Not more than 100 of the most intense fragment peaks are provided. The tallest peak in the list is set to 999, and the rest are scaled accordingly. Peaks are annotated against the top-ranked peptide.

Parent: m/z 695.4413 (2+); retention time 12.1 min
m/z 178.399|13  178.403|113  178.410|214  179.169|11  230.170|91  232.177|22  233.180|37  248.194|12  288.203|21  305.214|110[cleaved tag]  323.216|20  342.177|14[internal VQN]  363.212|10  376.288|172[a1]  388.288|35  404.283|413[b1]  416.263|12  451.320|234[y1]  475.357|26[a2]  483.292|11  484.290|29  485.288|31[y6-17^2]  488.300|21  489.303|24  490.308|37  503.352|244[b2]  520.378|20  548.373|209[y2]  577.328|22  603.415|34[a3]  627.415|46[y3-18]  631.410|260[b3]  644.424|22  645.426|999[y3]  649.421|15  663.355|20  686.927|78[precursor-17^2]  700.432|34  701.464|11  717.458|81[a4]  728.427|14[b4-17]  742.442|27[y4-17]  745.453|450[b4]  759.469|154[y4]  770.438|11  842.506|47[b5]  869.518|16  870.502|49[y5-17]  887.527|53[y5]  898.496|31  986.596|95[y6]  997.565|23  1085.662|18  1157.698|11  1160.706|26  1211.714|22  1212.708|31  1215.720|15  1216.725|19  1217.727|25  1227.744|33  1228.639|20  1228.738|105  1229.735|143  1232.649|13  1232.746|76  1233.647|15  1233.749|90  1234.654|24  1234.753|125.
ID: (tmtpro)-VVQNPPK(tmtpro)
Confidence in the match: 0.99
Close rivals: none
Mods: a TMTpro tag on the N-terminus and a TMTpro tag on K7
Elemental formula: C51[13C]14H110N12[15N]4O16
Calculated monoisotopic mass: 1388.8637 Da
Precursor mass error: +3.1 ppm
Matched intensity: 68%
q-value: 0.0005
From protein: Formin-binding protein 4 (FNBP4, Q8N3X1)
Protein's organism: Homo sapiens
Order not fixed by the main ion series: none

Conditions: Sample species: Homo sapiens. Digestion enzyme: trypsin. Instrument: Orbitrap Fusion Lumos, HCD.